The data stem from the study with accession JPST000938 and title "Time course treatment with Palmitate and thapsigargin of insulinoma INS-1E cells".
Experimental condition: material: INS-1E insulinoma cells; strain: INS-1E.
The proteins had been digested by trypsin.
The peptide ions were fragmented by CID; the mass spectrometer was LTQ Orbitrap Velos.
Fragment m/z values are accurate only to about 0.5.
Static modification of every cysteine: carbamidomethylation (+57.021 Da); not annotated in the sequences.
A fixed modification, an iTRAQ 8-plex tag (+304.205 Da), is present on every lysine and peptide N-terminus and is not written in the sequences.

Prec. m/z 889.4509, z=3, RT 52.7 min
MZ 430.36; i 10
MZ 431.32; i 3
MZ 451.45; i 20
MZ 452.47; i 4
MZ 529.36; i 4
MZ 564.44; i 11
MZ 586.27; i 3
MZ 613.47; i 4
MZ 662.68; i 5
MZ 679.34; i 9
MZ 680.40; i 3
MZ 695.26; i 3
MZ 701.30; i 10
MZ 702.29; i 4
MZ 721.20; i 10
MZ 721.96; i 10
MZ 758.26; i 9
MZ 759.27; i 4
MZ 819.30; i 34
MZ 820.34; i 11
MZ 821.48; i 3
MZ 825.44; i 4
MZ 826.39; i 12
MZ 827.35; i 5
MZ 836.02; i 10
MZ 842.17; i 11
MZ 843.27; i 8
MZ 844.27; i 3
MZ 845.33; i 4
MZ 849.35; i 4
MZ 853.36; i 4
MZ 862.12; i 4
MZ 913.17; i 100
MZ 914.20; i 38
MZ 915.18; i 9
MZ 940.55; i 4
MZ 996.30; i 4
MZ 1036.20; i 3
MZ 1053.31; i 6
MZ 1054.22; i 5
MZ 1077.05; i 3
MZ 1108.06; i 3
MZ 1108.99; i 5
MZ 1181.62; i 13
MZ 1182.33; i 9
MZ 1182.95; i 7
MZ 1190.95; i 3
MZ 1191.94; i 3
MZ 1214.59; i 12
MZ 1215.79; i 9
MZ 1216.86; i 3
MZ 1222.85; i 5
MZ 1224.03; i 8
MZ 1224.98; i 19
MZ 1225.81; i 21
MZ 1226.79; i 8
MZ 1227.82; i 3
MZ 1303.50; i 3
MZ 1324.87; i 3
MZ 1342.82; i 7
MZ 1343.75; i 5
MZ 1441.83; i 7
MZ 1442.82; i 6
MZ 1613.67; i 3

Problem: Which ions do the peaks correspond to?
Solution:
451.45: y1
564.44: y2
679.34: y3
826.39: y4
1225.81: y9
613.47: y9 2+
1324.87: y10
913.17: y15 2+
1108.06: y18 2+
695.26: b3
842.17: b4
1214.59: b8
1441.83: b10
721.20: b10 2+
1613.67: b12
836.02: b13 2+
825.44: b4-NH3
452.47: y1 M+1
680.40: y3 M+1
827.35: y4 M+1
1226.79: y9 M+1
1442.82: b10 M+1

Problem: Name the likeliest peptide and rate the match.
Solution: M(ox)ENFAPGFQVGDGIGM(ox)DLK [near certain]

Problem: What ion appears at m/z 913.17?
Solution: m/z 913.17 represents y15 2+, namely the last 15 residues (APGFQVGDGIGMDLK), charge 2+.

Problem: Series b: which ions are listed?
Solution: b3, b4, b8, b10, b12 and b13.